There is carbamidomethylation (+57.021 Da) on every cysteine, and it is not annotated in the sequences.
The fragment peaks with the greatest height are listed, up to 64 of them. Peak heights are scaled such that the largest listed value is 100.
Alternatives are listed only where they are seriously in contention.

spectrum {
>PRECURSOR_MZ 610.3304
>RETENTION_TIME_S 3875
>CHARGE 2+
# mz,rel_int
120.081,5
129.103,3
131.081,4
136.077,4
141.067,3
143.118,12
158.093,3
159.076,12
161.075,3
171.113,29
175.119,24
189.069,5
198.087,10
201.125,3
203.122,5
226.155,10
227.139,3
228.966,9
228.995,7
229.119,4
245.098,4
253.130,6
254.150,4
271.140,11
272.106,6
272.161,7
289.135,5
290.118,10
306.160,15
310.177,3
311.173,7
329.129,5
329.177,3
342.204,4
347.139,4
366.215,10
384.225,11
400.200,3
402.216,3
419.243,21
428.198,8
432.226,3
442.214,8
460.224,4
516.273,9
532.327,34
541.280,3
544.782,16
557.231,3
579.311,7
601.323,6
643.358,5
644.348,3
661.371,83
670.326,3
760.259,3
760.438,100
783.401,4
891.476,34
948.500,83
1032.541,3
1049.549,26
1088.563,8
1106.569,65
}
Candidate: LGTGMVELLMR
Probability: 99%
Modified residues: none
Chemical formula: C52H94N14O15S2
Monoisotopic mass: 1218.6465 Da
Neutral mass: 1218.646 Da
Fragment annotation: internal-GT-CO = 131.081, internal-GT-H2O = 141.067, a2 = 143.118, y1-NH3 = 158.093, internal-GT = 159.076, internal-GM-CO = 161.075, b2 = 171.113, y1 = 175.119, internal-GM = 189.069, internal-VE-CO = 201.125, internal-VE = 229.119, b3-H2O = 254.150, internal-TGM-H2O = 272.106, b3 = 272.161, y2-NH3 = 289.135, internal-TGM = 290.118, y2 = 306.160, b4-H2O = 311.173, b4 = 329.177, internal-VEL = 342.204, internal-GTGM = 347.139, y3-NH3 = 402.216, y3 = 419.243, a5 = 432.226, b5-H2O = 442.214, b5 = 460.224, y9-H2O^2 = 516.273, y4 = 532.327, b6-H2O = 541.280, y10-H2O^2 = 544.782, prec-H2O^2 = 601.323, y5-H2O = 643.358, y5-NH3 = 644.348, y5 = 661.371, b7-H2O = 670.326, y6 = 760.438, b8-H2O = 783.401, y7 = 891.476, y8 = 948.500, y9 = 1049.549, y10-H2O = 1088.563, y10 = 1106.569

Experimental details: Cleaved with trypsin. Spectra were recorded on Orbitrap Exploris 480 using HCD fragmentation.